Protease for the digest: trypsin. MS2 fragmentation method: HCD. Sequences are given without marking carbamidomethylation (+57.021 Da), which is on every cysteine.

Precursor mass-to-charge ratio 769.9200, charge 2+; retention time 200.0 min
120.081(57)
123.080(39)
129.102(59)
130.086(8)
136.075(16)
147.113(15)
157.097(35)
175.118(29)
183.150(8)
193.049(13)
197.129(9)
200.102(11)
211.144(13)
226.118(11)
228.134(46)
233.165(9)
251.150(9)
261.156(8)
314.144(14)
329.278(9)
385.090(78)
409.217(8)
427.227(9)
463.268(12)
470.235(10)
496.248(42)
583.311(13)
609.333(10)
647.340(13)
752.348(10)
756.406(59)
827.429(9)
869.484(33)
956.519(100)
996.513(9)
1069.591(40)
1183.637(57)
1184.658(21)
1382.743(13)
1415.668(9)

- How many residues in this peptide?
  13 residues.

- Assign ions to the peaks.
  120.081: immonium F
129.102: a1
157.097: b1
175.118: y1
200.102: int(AQ)
228.134: b2
314.144: int(AQN)
409.217: y3
427.227: int(AQNL)
470.235: b4
496.248: y4
583.311: b5
609.333: y5
647.340: y11-H2O++
756.406: y6
869.484: y7
956.519: y8
1069.591: y9
1183.637: y10
1382.743: y12

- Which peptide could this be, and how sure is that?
  1) (carb)-IAQNLSIFLSSFR: secure, 99%

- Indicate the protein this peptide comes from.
  Protein diaphanous homolog 3 (DIAPH3, Q9NSV4), residues 719 to 731.

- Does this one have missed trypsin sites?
  The peptide contains none.

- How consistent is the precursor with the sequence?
  We calculate m/z 769.9199, so the error is +0.1 ppm.